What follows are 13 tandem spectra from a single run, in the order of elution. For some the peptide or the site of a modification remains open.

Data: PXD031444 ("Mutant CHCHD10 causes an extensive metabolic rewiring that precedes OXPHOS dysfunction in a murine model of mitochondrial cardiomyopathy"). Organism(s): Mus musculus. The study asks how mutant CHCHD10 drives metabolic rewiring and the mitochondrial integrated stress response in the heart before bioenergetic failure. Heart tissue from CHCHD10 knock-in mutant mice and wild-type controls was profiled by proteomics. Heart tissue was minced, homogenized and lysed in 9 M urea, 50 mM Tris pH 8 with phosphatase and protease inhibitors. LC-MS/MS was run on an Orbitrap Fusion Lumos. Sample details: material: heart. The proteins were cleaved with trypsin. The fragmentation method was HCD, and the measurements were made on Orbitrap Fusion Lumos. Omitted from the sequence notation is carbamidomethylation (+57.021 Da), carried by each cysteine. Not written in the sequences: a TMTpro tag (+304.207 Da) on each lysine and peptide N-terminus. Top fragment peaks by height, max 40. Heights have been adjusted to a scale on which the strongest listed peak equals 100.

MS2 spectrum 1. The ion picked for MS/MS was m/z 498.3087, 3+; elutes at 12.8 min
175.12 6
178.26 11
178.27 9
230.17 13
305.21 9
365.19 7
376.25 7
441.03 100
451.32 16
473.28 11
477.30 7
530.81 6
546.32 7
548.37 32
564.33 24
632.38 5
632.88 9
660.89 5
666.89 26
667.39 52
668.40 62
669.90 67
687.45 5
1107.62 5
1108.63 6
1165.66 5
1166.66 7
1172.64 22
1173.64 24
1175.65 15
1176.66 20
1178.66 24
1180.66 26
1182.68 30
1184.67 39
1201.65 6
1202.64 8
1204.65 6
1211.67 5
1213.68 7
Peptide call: ATSPQRPK
Probability correct: 90%
Theoretical neutral mass: 1491.9019 Da | Precursor error: +1.6 ppm | Residues whose order the peaks leave open: P4-R6
Peak identities: y2 at 548.37 | b3 at 564.33 | y1 at 451.32 | b6 2+ at 473.28 | tag ion at 305.21 | b1 at 376.25 | b2 at 477.30 | b3-H2O at 546.32 | y3-NH3 at 687.45

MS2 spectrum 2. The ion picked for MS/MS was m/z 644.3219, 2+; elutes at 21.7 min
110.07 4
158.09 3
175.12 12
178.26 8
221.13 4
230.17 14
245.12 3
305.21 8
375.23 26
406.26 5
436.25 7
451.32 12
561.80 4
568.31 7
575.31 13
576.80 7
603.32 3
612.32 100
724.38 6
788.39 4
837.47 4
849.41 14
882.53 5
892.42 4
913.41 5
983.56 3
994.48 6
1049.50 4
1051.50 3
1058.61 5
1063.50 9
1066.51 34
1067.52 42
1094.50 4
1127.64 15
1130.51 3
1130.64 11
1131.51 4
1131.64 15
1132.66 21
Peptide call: MM(ox)NTDLSR
Probability correct: 85%
Could also be: other - 15%
Theoretical neutral mass: 1286.6283 Da | Precursor error: +0.7 ppm | Residues whose order the peaks leave open: M2-D5, L6-S7
Peak identities: p-CH4SO 2+ at 612.32 | y3 at 375.23 | b5-CH4SO at 849.41 | y1 at 175.12 | tag ion at 305.21 | b1 at 436.25 | b5 at 913.41 | y7-CH4SO at 788.39 | y2-NH3 at 245.12 | y1-NH3 at 158.09

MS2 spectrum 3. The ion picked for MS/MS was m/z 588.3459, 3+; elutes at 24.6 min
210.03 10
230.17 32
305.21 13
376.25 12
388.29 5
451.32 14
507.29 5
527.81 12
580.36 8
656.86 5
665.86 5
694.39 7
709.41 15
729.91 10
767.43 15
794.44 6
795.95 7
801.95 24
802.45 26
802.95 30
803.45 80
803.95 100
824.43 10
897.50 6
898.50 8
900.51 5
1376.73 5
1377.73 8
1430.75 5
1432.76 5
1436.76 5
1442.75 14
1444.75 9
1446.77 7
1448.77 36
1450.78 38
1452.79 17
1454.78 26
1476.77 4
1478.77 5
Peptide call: AMKDEEK
Probability correct: 90%
Theoretical neutral mass: 1762.0117 Da | Precursor error: +2.4 ppm | Residues whose order the peaks leave open: none
Peak identities: y3 at 709.41 | y1 at 451.32 | tag ion at 305.21 | b1 at 376.25 | b4 2+ at 527.81 | y4 at 824.43 | y2 at 580.36 | y6 2+ at 694.39 | b2 at 507.29 | b6 2+ at 656.86

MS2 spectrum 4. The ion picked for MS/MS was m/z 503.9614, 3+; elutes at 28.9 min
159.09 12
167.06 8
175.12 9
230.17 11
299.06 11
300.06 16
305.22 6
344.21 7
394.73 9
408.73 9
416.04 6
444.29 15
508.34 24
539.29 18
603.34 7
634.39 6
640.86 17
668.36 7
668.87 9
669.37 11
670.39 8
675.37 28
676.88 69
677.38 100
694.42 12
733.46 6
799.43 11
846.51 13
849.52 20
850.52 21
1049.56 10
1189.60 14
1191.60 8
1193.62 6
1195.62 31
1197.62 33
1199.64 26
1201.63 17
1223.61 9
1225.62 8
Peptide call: RPEEWGK
Probability correct: 90%
Theoretical neutral mass: 1508.8597 Da | Precursor error: +1.8 ppm | Residues whose order the peaks leave open: P2-E3, G6-K7
Peak identities: y2 at 508.34 | Imm-W at 159.09 | y3 at 694.42 | b4-NH3 at 799.43 | y6 at 1049.56 | b4 2+ at 408.73 | b3-NH3 at 670.39 | b3 2+ at 344.21 | tag ion at 305.22

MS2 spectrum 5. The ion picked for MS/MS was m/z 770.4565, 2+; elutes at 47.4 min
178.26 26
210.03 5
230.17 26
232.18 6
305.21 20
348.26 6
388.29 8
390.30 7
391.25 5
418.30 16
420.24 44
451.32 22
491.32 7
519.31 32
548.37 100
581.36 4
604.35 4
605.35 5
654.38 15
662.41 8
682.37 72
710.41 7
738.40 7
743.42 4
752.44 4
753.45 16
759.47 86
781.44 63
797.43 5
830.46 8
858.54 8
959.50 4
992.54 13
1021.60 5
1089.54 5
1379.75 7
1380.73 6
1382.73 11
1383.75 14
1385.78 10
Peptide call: DVYVPNPK
Probability correct: 99%
Theoretical neutral mass: 1538.8954 Da | Precursor error: +2.0 ppm | Residues whose order the peaks leave open: none
Peak identities: y2 at 548.37 | y4 at 759.47 | b3 at 682.37 | b4 at 781.44 | b1 at 420.24 | b2 at 519.31 | y1 at 451.32 | tag ion at 305.21 | a4 at 753.45 | a3 at 654.38 | b6 at 992.54 | y3 at 662.41 | y5 at 858.54 | a2 at 491.32 | y6 at 1021.60

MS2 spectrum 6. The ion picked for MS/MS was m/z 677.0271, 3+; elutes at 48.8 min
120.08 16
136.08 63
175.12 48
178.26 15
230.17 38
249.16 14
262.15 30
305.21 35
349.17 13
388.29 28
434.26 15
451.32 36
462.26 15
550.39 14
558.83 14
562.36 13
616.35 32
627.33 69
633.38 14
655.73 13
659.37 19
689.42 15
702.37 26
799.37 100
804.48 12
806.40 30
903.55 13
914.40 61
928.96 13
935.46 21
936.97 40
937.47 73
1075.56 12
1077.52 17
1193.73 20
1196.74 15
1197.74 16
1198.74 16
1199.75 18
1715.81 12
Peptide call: YKTDNGDFASFR
Probability correct: 90%
Theoretical neutral mass: 2028.0562 Da | Precursor error: +1.6 ppm | Residues whose order the peaks leave open: Y1-D4, G6-D7, F8-F11
Peak identities: y7 at 799.37 | y5 at 627.33 | Imm-Y at 136.08 | y1 at 175.12 | tag ion at 305.21 | Imm-F at 120.08 | b4 2+ at 558.83

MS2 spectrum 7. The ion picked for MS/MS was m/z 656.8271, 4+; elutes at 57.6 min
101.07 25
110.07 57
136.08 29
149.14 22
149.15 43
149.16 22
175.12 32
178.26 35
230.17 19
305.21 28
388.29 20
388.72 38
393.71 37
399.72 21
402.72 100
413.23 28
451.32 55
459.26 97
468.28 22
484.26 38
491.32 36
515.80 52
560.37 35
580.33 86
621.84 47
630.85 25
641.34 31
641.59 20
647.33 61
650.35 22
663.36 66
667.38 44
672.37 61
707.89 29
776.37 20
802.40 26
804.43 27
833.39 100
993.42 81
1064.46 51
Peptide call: QFSHLIETTAQACGEYAHTR
Probability correct: 99%
Theoretical neutral mass: 2623.2774 Da | Precursor error: +0.7 ppm | Residues whose order the peaks leave open: Q1-S3, T9-Q11, H18-T19
Peak identities: b4 2+ at 402.72 | y7 at 833.39 | b5 2+ at 459.26 | b7 2+ at 580.33 | y8 at 993.42 | y5 at 647.33 | b9-H2O 2+ at 672.37 | Imm-H at 110.07 | b6 2+ at 515.80 | y9 at 1064.46 | b8-H2O 2+ at 621.84 | b3 at 667.38 | y4 at 484.26 | b4-H2O 2+ at 393.71 | y1 at 175.12 | b10-H2O 2+ at 707.89 | Imm-Y at 136.08 | y3 at 413.23 | tag ion at 305.21 | b4 at 804.43 | b8 2+ at 630.85 | Imm-Q at 101.07 | y6 at 776.37

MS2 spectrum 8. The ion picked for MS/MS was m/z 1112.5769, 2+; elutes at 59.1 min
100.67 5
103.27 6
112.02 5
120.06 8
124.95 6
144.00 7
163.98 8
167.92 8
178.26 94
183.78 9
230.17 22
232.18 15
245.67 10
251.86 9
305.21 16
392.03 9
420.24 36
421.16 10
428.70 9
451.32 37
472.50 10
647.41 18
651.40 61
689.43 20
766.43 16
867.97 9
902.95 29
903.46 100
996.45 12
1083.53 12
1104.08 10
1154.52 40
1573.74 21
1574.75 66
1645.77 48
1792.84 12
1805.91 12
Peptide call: DIRPYCYWDAEK
Probability correct: 90%
Theoretical neutral mass: 2223.1280 Da | Precursor error: +5.1 ppm | Residues whose order the peaks leave open: I2-R3, P4-W8, A10-E11
Peak identities: y3 at 651.40 | y1 at 451.32 | b1 at 420.24 | y11 2+ at 902.95 | b9 at 1573.74 | b3 at 689.43 | y4 at 766.43 | tag ion at 305.21 | PYC internal at 421.16

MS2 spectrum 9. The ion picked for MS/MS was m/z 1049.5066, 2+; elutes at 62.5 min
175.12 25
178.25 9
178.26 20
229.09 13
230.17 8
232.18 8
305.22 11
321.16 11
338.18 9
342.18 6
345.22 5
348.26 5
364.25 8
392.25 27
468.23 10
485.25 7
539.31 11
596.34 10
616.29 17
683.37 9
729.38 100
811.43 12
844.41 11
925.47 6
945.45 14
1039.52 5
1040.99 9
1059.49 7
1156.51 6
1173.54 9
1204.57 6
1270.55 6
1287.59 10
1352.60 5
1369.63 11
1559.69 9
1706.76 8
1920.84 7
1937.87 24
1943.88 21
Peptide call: SFGSQNNNTDIMFYR
Probability correct: 99%
Theoretical neutral mass: 2096.9910 Da | Precursor error: +3.6 ppm | Residues whose order the peaks leave open: none
Peak identities: y5 at 729.38 | b1 at 392.25 | y1 at 175.12 | y4 at 616.29 | y7 at 945.45 | NN internal at 229.09 | b5 at 811.43 | b2 at 539.31 | b10 at 1369.63 | y2-NH3 at 321.16 | tag ion at 305.22 | y6 at 844.41 | b3 at 596.34 | y3-NH3 at 468.23 | y10 at 1287.59 | p-NH3 2+ at 1040.99 | b4 at 683.37 | y2 at 338.18 | y13 at 1559.69 | y9 at 1173.54 | y14 at 1706.76 | a1 at 364.25 | y8 at 1059.49 | y3 at 485.25 | y10-NH3 at 1270.55 | b6 at 925.47 | y9-NH3 at 1156.51 | b7 at 1039.52 | b10-NH3 at 1352.60

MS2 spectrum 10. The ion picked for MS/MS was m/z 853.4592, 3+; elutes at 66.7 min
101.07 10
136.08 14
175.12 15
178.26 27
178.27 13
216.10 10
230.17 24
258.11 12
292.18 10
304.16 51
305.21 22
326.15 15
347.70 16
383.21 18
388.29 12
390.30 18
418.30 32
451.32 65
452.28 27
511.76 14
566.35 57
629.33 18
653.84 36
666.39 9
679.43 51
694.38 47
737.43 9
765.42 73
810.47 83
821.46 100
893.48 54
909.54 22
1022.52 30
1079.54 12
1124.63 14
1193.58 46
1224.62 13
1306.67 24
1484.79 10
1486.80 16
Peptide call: FNQAQEGNIQNTVMLDK
Probability correct: 99%
Theoretical neutral mass: 2557.3456 Da | Precursor error: +4.0 ppm | Residues whose order the peaks leave open: N2-Q3, N11-T12
Peak identities: y4 at 810.47 | b4 at 765.42 | y1 at 451.32 | y2 at 566.35 | b5 at 893.48 | y3 at 679.43 | b3 at 694.38 | b8 at 1193.58 | b6 at 1022.52 | b1 at 452.28 | b9 at 1306.67 | y5 at 909.54 | tag ion at 305.21 | y7 at 1124.63 | QE internal at 258.11 | b7 at 1079.54 | NT internal at 216.10 | Imm-Q at 101.07 | a3 at 666.39 | a4 at 737.43

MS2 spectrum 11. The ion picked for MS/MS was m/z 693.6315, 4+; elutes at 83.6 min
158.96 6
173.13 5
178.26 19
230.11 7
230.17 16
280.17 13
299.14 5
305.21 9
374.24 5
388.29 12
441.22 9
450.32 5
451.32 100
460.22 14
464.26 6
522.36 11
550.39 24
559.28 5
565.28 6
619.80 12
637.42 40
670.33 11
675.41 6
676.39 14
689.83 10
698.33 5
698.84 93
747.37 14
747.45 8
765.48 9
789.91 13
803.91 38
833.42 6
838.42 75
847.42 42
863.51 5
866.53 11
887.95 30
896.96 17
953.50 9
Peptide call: REEEEFNTGPLSVLTQSVK
Probability correct: 99%
Theoretical neutral mass: 2770.4998 Da | Precursor error: -1.1 ppm | Residues whose order the peaks leave open: R1-N7
Peak identities: y1 at 451.32 | b9 2+ at 698.84 | b12-H2O 2+ at 838.42 | b12 2+ at 847.42 | y3 at 637.42 | b11 2+ at 803.91 | b13-H2O 2+ at 887.95 | y2 at 550.39 | b13 2+ at 896.96 | b10 2+ at 747.37 | b7 2+ at 619.80 | y5 at 866.53 | b8 2+ at 670.33 | b9-H2O 2+ at 689.83 | y4 at 765.48 | tag ion at 305.21 | b14 2+ at 953.50 | TQ internal at 230.11 | y4-H2O 2+ at 374.24

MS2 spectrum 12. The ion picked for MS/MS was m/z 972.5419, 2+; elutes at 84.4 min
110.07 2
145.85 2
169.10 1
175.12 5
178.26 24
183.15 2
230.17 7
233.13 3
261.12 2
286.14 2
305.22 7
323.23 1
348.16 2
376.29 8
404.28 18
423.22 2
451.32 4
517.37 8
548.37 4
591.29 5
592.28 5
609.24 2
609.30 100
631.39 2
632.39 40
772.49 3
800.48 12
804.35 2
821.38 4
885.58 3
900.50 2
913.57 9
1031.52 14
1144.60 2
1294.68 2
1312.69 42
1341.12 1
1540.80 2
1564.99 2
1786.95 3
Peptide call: VLDPAIPIPDPYSSR
Probability correct: 99%
Theoretical neutral mass: 1943.0689 Da | Precursor error: +0.2 ppm | Residues whose order the peaks leave open: P4-A5, P7-I8, P9-D10, P11-S14
Peak identities: y5 at 609.30 | y12 at 1312.69 | b3 at 632.39 | b1 at 404.28 | y9 at 1031.52 | b5 at 800.48 | b6 at 913.57 | b2 at 517.37 | a1 at 376.29 | tag ion at 305.22 | y1 at 175.12 | y5-NH3 at 592.28 | y5-H2O at 591.29 | y7 at 821.38 | a6 at 885.58 | a5 at 772.49 | PY-CO internal at 233.13 | y7-NH3 at 804.35 | y10 at 1144.60 | y14 at 1540.80 | PIPD internal at 423.22 | PY internal at 261.12 | PYS internal at 348.16 | y12-H2O at 1294.68 | PA internal at 169.10

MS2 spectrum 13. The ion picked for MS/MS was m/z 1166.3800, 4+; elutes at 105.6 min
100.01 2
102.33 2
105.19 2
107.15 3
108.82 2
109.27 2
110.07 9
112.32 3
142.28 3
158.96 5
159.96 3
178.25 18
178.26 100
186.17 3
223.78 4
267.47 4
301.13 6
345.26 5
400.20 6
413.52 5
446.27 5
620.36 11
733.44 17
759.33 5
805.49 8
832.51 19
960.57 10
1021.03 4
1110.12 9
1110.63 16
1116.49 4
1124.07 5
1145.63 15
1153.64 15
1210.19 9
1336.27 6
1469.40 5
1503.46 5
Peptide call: SVELVQQVDEDDAIYHVISPALSGNTKPQDFVILASR
Probability correct: 60%
Could also be: other - 40%
Peak identities: b5 at 832.51 | b4 at 733.44 | y10 at 1145.63 | b3 at 620.36 | b6 at 960.57 | Imm-H at 110.07 | y7 at 805.49 | YHV internal at 400.20 | y4 at 446.27